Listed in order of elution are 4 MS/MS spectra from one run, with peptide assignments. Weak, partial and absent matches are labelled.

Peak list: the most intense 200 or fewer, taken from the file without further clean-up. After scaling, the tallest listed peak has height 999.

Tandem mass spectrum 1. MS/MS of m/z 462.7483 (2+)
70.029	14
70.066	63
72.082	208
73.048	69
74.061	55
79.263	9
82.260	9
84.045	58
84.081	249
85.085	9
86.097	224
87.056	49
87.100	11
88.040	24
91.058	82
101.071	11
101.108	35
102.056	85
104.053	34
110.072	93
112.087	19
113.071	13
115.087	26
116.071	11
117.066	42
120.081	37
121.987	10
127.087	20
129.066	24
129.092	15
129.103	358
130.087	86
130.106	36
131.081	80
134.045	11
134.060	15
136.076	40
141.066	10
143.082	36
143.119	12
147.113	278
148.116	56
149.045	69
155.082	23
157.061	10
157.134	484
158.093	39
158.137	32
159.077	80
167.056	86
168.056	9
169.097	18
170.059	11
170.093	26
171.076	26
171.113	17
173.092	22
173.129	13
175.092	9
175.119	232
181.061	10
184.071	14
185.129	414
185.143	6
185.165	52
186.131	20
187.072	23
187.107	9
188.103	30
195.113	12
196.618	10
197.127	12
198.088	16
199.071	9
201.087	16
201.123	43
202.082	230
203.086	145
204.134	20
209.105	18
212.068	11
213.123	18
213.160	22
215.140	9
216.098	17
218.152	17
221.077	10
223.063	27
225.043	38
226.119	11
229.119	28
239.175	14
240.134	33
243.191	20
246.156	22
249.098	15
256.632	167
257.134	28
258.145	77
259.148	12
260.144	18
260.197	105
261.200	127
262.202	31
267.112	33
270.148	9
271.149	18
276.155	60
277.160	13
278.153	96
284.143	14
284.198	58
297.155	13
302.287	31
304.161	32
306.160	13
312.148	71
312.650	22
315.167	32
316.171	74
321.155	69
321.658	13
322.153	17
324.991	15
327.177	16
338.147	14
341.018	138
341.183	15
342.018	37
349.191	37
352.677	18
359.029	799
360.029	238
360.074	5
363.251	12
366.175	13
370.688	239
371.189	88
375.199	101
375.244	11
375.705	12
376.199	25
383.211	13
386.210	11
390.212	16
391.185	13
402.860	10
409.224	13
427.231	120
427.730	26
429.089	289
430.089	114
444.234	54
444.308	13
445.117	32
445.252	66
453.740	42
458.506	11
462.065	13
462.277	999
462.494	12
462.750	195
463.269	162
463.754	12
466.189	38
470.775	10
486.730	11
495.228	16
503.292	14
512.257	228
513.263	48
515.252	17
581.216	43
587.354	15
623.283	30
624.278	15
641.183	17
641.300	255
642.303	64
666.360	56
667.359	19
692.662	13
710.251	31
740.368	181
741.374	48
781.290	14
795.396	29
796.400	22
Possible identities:
1) ALVEHAER (confidence 0.98)
Mods: none | Calculated mass: 923.4825 Da | Mass error: -0.5 ppm | From protein: Adenylosuccinate synthetase (Esi_0308_0007, D7FWL0)
Assignments:
- 72.08: immonium V
- 84.05: immonium E-H2O
- 86.10: immonium L/I
- 87.10: immonium L/I M+1
- 102.06: immonium E
- 110.07: immonium H
- 112.09: immonium R-NH3
- 157.13: a2
- 158.09: y1-NH3
- 158.14: a2 M+1
- 175.12: y1
- 185.13: b2
- 186.13: b2 M+1
- 256.63: y4++
- 257.13: y4++ M+1
- 284.20: b3
- 304.16: y2
- 312.15: y5-H2O++
- 312.65: y5-H2O++ M+1
- 321.16: y5++
- 321.66: y5++ M+1
- 338.15: int EHA
- 366.18: int VEH
- 370.69: y6++
- 371.19: y6++ M+1
- 375.20: y3
- 376.20: y3 M+1
- 427.23: y7++
- 427.73: y7++ M+1
- 453.74: prec-H2O++
- 462.75: prec++
- 495.23: y4-NH3
- 512.26: y4
- 513.26: y4 M+1
- 623.28: y5-H2O
- 624.28: y5-NH3
- 641.30: y5
- 642.30: y5 M+1
- 740.37: y6
- 741.37: y6 M+1

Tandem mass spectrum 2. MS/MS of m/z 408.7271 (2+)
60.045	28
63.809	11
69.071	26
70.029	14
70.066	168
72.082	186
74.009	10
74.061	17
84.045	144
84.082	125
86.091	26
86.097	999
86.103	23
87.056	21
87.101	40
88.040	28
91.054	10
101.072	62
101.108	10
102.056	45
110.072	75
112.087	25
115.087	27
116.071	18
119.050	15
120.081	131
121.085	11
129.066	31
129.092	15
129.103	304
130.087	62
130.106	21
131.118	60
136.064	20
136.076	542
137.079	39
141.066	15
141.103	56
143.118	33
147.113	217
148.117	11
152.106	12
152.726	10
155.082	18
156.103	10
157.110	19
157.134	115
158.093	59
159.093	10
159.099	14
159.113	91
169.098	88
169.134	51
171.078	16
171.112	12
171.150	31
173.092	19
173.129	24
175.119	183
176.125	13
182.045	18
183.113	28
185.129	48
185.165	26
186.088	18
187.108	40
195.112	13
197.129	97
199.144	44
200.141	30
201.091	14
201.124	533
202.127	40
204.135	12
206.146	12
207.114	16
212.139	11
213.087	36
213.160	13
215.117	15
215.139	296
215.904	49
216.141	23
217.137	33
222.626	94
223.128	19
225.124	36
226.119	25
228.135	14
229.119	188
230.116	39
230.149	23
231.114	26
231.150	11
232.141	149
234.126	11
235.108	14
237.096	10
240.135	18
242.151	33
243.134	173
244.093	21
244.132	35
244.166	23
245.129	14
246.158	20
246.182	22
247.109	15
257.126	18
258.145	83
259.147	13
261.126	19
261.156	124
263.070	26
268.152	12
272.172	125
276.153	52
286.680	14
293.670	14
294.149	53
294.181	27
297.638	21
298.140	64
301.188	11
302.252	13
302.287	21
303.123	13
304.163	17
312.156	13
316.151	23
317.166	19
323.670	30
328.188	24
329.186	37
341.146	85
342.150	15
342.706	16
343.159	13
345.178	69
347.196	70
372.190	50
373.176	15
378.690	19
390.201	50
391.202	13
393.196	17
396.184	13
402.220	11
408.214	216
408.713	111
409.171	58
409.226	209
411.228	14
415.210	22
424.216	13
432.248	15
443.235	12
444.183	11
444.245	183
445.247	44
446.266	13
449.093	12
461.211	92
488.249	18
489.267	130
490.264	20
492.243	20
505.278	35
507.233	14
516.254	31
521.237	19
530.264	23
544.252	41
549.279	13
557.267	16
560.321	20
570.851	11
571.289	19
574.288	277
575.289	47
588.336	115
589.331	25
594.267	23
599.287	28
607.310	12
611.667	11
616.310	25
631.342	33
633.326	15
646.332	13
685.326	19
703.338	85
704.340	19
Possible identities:
1) DLVVENK (confidence 0.65)
Assignments:
- 72.08: immonium V
- 84.05: immonium E-H2O
- 84.08: immonium K-NH3
- 86.10: immonium L/I
- 87.06: immonium N
- 87.10: immonium L/I M+1
- 88.04: a1
- 101.11: immonium K
- 102.06: immonium E
- 129.10: y1-H2O
- 130.09: y1-NH3
- 130.11: y1-H2O M+1
- 147.11: y1
- 148.12: y1 M+1
- 201.12: a2
- 202.13: a2 M+1
- 229.12: b2
- 244.13: y2-NH3
- 261.16: y2
- 328.19: b3
- 343.16: int VEN
- 372.19: y3-H2O
- 373.18: y3-NH3
- 390.20: y3
- 391.20: y3 M+1
- 489.27: y4
- 588.34: y5

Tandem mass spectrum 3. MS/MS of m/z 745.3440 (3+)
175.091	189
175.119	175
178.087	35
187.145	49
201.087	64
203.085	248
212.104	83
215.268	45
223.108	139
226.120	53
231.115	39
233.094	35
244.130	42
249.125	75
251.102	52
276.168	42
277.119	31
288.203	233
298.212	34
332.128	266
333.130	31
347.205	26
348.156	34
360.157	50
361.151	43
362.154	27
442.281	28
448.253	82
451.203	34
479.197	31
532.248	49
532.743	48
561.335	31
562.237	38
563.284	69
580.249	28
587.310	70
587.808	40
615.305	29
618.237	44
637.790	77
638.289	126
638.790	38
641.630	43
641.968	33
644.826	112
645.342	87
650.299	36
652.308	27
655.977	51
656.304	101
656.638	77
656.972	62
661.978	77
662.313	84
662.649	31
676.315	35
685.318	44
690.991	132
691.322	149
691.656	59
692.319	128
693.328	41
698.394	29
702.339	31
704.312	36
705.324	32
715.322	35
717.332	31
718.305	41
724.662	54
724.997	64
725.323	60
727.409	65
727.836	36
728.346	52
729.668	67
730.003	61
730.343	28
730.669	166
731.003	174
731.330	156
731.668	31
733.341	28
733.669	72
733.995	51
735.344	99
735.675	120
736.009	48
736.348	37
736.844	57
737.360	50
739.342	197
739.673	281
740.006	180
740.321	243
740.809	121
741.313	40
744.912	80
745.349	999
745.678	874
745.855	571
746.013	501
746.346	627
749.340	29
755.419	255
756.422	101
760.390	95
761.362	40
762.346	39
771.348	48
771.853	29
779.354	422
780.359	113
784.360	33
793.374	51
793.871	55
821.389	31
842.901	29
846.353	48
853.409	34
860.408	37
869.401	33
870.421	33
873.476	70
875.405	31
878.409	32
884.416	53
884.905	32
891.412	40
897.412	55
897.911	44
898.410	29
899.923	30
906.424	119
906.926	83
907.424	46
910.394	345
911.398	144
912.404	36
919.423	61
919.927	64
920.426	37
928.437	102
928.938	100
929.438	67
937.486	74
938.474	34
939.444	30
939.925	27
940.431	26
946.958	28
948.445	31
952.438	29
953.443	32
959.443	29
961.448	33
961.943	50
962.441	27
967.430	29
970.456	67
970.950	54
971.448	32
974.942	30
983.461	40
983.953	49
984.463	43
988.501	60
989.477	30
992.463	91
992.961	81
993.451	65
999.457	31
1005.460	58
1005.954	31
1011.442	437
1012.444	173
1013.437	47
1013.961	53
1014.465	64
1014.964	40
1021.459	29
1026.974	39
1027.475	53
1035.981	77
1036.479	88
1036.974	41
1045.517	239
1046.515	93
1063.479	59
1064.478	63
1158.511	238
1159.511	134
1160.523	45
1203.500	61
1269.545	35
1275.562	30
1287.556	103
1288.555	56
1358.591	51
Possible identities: unidentified
A peptide near this m/z would explain some peaks: MAEFTMSEDTATR/2 at m/z 745.32, with y1 175.12, b2 203.09, y2 276.17, b3 332.13, y3 347.21, y4 448.25, b4 479.20, y6 692.32, y7 779.35, y8 910.39, y9 1011.44, y10 1158.51, y11 1287.56, y12 1358.59

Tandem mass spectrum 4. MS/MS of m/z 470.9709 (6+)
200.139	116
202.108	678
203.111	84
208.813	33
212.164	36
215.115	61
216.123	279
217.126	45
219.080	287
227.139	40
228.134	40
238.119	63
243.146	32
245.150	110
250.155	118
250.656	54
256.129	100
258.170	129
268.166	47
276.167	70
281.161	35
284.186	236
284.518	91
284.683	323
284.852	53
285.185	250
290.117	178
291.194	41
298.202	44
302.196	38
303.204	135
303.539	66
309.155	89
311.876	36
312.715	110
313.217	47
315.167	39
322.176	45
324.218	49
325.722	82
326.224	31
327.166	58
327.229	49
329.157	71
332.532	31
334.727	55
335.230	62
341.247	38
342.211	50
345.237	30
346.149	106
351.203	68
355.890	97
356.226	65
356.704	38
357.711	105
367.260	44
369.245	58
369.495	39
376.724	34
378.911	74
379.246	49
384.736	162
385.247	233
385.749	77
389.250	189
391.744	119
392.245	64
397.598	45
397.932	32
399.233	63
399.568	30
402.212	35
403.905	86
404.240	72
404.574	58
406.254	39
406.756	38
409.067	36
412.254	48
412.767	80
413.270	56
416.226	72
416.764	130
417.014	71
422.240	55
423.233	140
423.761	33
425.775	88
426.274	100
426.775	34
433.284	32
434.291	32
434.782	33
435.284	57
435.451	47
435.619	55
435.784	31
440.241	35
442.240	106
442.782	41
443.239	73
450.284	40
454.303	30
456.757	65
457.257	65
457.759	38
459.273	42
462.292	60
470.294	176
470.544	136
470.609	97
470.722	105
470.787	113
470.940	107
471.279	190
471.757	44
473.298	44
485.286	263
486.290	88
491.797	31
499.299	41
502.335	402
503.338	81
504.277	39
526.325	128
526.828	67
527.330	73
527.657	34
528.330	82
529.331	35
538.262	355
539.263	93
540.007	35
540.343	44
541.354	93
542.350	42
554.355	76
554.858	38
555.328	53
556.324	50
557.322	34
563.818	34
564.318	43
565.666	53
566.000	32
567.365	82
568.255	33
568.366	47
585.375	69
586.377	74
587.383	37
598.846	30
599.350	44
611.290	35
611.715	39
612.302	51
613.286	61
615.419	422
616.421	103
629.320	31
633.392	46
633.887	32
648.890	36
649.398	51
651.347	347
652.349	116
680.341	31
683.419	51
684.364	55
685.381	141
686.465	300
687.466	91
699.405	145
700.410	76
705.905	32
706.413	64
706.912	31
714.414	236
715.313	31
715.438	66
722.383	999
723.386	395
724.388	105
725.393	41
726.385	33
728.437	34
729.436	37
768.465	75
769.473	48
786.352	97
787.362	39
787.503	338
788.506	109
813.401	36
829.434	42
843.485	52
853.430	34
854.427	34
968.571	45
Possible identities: not identified
A peptide near this m/z would explain some peaks: SMAIDFTR/2 at m/z 470.73, with b2 219.08, y2 276.17, b3 290.12, y3 423.23, y4 538.26, y5 651.35, y6 722.38

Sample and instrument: Origin (species): Ectocarpus siliculosus. Recorded for this sample: strain: Ec32; material: histones from isolated nuclei; extract: acid-extracted histones, SDS-PAGE gel band, protease digest. Proteins were digested with trypsin. Note that the data were acquired on Q Exactive HF-X with HCD fragmentation.